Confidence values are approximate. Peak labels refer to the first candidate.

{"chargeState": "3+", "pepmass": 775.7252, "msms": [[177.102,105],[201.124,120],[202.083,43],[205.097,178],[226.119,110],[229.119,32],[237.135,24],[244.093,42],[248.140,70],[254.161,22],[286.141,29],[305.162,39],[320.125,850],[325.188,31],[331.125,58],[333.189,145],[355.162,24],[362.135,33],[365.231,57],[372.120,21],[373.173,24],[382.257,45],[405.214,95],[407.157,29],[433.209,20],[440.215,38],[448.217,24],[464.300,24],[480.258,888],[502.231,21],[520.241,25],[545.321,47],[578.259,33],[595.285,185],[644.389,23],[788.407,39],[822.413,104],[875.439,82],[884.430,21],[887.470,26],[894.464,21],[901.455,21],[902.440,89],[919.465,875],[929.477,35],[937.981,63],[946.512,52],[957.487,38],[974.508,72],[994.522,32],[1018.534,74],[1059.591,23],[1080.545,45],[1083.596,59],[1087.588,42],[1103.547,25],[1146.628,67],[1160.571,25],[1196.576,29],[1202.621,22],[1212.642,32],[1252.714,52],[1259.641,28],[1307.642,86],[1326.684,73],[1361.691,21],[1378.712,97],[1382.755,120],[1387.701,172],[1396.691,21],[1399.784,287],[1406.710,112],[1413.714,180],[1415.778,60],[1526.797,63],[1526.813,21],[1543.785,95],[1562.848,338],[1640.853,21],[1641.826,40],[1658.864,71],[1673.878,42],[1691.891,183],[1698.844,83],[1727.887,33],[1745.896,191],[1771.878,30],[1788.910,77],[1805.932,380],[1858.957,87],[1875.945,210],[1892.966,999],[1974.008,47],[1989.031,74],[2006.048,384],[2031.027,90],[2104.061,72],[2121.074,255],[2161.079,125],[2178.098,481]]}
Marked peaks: y(4) = 480.258, y(5) = 595.285, y(7) = 822.413, y(8) = 919.465, y(9) = 1018.534, y(10) = 1146.628, y(12) = 1399.784, y(13) = 1562.848, y(14) = 1691.891, y(15) = 1805.932, y(16) = 1892.966, y(17) = 2006.048, y(18) = 2121.074, y(19) = 2178.098, b(2) = 205.097, b(3) = 320.125, b(4) = 433.209, b(5) = 520.241, b(11) = 1307.642, b(12) = 1406.710, b(19)^2 = 1080.545, y(2)-17 = 305.162, y(5)-17 = 578.259, y(8)-18 = 901.455, y(8)-17 = 902.440, y(12)-17 = 1382.755, y(14)-18 = 1673.878, y(15)-17 = 1788.910, y(15)-18^2 = 894.464, y(16)-17 = 1875.945, y(16)-18^2 = 937.981, y(17)-17 = 1989.031, y(17)-18^2 = 994.522, y(18)-17 = 2104.061, y(19)-17 = 2161.079, b(5)-18 = 502.231, a(2) = 177.102, a(4) = 405.214, a(12) = 1378.712, int. LS = 201.124, int. SN = 202.083, int. PQ = 226.119, int. DL = 229.119, int. NE = 244.093, int. PR = 254.161, int. GDL = 286.141, int. VPQ = 325.188, int. SNE = 331.125, int. GDLS = 373.173, int. PRK = 382.257, int. NEY = 407.157, int. PQVD = 440.215, int. YPRK = 545.321
Suggested sequence: FGDLSNEYPRKVPQVDGTRF, very strong
Mods: none | Molecular formula: C104H157N29O32 | Calculated mass: 2324.1549 Da | Mass error: -0.5 ppm | Matched intensity: 78% | Bonds covered: 15 of 19 | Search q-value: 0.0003 | Protein: Cytochrome b-c1 complex subunit 1, mitochondrial (ucr-1, P98080) | Protein positions: 239-258 | Organism: Caenorhabditis elegans | Measured neutral mass: 2324.154 Da | Stretches of unproven order: P9-R10, Q14-V15, G17-R19

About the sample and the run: The material is from Caenorhabditis elegans. Recorded for this sample: strain: syp-4::ha(ie29); gfp::cosa-1(meIs8); genotype: HA-tagged SYP-4, GFP-tagged COSA-1; material: meiotic nuclei from germline; time: young adult (48 hours after L1); medium: peptone-enriched nematode growth medium with E. coli OP50; treatment: bait: anti-HA antibody (SYP-4::HA); extract: anti-HA immunoprecipitation, in-gel digestion. The digestion used chymotrypsin.